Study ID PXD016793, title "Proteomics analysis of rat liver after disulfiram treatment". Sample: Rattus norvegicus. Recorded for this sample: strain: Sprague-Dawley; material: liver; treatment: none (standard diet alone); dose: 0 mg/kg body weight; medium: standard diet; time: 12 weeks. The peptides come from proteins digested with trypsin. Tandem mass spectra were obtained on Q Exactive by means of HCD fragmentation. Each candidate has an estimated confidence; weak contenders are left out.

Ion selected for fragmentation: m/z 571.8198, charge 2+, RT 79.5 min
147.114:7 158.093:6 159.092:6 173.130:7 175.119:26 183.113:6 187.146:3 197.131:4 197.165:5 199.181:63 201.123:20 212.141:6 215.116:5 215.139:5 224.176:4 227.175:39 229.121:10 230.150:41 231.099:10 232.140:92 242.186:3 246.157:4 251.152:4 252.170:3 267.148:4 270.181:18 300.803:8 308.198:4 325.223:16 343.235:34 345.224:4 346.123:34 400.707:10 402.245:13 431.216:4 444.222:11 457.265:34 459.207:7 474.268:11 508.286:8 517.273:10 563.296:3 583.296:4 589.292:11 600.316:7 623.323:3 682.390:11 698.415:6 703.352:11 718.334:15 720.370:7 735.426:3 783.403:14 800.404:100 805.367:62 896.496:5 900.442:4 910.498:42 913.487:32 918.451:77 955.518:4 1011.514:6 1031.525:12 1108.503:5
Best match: TKLPWDAVGR - 99%
Molecular formula: C52H83N15O14; Theoretical neutral mass: 1141.6244 Da; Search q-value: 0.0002; Protein match: Hydroxymethylglutaryl-CoA synthase, mitochondrial (Hmgcs2, P22791); Residues: 117-126; Order not fixed by the main ion series: T1-K2, A7-V8
Peak labels: 158.09 -> y1-17, 159.09 -> immonium W, 175.12 -> y1, 212.14 -> b2-18, 215.12 -> y2-17, 230.15 -> b2, 232.14 -> y2, 325.22 -> b3-18, 343.24 -> b3, 400.71 -> y7(2+), 402.25 -> y4, 517.27 -> y5, 703.35 -> y6, 800.40 -> y7, 913.49 -> y8
Probably co-isolated: LLLSEDEVAR (2+, m/z 572.81): 227.18 -> b2, 246.16 -> y2, 345.22 -> y3, 474.27 -> y4, 589.29 -> y5, 718.33 -> y6, 805.37 -> y7, 918.45 -> y8